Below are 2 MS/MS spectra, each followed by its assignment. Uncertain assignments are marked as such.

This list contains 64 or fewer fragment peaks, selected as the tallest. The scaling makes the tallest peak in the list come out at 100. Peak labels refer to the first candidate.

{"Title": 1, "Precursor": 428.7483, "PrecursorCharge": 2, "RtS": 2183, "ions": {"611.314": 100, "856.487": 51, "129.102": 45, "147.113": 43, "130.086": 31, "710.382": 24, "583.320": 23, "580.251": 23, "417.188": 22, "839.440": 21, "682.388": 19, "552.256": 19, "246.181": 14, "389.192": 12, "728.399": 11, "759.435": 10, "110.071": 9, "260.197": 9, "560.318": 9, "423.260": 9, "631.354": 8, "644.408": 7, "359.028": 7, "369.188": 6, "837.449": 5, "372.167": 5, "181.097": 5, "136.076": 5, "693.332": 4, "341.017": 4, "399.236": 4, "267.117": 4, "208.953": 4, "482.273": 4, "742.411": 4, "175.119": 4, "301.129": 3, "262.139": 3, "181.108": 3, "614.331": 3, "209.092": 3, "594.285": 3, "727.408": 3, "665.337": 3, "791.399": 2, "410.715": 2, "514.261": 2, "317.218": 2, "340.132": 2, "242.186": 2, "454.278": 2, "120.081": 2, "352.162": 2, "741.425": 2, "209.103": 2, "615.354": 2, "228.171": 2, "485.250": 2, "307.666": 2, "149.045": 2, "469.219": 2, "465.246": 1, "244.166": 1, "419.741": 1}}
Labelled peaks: 147.113 y1; 246.181 y2; 644.408 y5; 759.435 y6; 369.188 b3; 482.273 b4; 611.314 b5; 710.382 b6; 129.102 y1-H2O; 130.086 y1-NH3; 228.171 y2-H2O; 741.425 y6-H2O; 742.411 y6-NH3; 352.162 b3-NH3; 465.246 b4-NH3; 594.285 b5-NH3; 454.278 a4; 583.320 a5; 682.388 a6; 419.741 p-H2O++; 856.487 p; 399.236 int(RLE); 514.261 int(DRLE)
Best candidate: PDRLEVK
Confidence: 50%
Could also be: PDRIEVK, probability 50%

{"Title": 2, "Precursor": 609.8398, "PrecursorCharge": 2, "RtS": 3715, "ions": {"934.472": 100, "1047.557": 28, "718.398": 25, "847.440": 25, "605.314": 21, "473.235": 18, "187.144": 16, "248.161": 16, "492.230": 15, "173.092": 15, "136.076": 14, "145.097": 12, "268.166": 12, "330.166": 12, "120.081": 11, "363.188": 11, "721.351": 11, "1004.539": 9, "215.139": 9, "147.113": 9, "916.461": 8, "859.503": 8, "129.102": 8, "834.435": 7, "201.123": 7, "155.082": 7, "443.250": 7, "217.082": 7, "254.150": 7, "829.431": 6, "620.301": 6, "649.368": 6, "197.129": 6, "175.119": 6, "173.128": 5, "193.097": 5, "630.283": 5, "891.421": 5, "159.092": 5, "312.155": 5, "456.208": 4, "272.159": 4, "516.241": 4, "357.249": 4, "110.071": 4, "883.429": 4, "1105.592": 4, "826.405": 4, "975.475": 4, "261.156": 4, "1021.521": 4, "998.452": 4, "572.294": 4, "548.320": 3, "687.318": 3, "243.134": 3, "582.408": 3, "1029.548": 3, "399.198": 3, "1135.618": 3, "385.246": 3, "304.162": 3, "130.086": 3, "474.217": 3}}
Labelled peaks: 147.113 y1; 261.156 y2; 473.235 y4; 620.301 y5; 721.351 y6; 834.435 y7; 1004.539 y9; 1105.592 y10; 215.139 b2; 272.159 b3; 385.246 b4; 129.102 y1-H2O; 130.086 y1-NH3; 456.208 y4-NH3; 197.129 b2-H2O; 254.150 b3-H2O; 187.144 a2; 357.249 a4; 120.081 Imm-F
Best candidate: ITGLITFPN[Deamidated]NK
Confidence: 70%
Could also be: ITGLITFPNN[Deamidated]K, probability 20%

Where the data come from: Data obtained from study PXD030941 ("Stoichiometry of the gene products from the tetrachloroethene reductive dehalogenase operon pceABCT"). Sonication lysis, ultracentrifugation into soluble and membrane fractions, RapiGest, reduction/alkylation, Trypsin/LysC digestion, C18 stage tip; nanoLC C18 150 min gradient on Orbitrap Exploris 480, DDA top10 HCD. Proteolysis: trypsin. Source instrument: Orbitrap Exploris 480.